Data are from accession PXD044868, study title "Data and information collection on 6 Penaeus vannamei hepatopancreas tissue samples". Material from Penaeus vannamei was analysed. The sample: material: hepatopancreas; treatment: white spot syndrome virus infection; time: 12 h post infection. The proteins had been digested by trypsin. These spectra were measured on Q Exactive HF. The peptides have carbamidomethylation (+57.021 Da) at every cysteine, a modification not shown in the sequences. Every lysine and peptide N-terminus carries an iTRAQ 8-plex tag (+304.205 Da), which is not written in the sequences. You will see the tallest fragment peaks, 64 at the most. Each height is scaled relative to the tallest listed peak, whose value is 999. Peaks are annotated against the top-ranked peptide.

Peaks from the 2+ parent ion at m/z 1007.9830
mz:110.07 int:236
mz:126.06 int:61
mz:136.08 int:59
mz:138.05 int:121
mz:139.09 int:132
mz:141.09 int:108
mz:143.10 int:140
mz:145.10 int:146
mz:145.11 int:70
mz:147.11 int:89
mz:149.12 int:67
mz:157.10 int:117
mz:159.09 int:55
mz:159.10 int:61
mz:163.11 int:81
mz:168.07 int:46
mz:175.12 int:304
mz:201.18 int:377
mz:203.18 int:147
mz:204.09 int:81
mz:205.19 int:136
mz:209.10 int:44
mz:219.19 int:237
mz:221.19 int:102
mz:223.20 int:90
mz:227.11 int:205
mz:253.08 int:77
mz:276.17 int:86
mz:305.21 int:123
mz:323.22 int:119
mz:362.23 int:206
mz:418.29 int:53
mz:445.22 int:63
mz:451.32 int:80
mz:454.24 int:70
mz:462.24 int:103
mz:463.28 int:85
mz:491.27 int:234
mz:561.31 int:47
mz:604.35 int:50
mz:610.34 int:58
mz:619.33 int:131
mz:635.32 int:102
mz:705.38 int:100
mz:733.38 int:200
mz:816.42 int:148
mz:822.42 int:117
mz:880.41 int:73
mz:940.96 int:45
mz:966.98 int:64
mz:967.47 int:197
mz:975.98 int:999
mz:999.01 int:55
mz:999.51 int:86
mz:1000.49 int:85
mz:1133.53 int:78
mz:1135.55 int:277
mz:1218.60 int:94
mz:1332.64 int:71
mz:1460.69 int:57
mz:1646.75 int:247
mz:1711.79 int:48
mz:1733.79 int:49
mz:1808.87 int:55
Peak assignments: y_1 = 175.12 | y_2 = 276.17 | y_3 = 462.24 | y_4 = 561.31 | y_6 = 822.42 | y_9 = 1135.55 | b_1 = 362.23 | b_2 = 491.27 | b_3 = 619.33 | b_4 = 733.38 | b_5 = 880.41 | y_3-NH3 = 445.22 | y_12-CH4SO = 1460.69 | b_5-CH4SO = 816.42 | b_7-CH4SO = 1000.49 | a_2 = 463.28 | a_4 = 705.38 | precursor-CH4SO++ = 975.98 | Imm-W = 159.09
Shortlist:
1. GEQNM[Oxidation]PSEFNVWTR | 99%
Mods: oxidation on M5 | Formula: C80[13C]7H131N24[15N]O28S | Calculated monoisotopic mass: 2013.9521 Da | Share of listed intensity explained: 41% | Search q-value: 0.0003 | Precursor neutral mass: 2013.951 Da